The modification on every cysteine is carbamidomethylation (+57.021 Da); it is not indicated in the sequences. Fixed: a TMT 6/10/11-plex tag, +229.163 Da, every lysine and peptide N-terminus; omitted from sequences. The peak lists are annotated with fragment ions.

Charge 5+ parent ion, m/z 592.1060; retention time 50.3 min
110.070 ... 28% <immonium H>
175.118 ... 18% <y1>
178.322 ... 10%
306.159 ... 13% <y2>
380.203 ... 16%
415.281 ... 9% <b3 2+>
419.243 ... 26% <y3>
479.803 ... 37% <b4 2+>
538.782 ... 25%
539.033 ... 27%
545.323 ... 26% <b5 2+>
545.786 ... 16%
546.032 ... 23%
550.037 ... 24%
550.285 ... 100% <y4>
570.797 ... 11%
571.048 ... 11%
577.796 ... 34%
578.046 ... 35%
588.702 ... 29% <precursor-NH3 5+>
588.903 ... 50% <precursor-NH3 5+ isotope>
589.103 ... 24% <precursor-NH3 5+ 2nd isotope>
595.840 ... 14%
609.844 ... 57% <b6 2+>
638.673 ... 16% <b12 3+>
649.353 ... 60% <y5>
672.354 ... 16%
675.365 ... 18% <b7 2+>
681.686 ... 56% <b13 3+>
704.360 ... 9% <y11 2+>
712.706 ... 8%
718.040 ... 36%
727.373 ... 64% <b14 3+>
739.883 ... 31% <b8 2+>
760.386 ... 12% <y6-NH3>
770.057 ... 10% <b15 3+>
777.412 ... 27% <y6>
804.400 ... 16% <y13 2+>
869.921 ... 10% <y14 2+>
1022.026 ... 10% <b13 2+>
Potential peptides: {"EKLEMEMEAARHEHQVMLMR": 0.99}
Calculated monoisotopic mass: 2955.4957 Da
Precursor mass error: -0.7 ppm
Explained intensity: 71%
Order not shown by the fragments: E1-L3, A10-H12

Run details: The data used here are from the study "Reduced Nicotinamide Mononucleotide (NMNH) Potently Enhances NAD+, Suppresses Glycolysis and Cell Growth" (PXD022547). Species of origin: Homo sapiens. Sample conditions: material: cultured cells. enzyme=trypsin. Instrument: Orbitrap Fusion Lumos, HCD.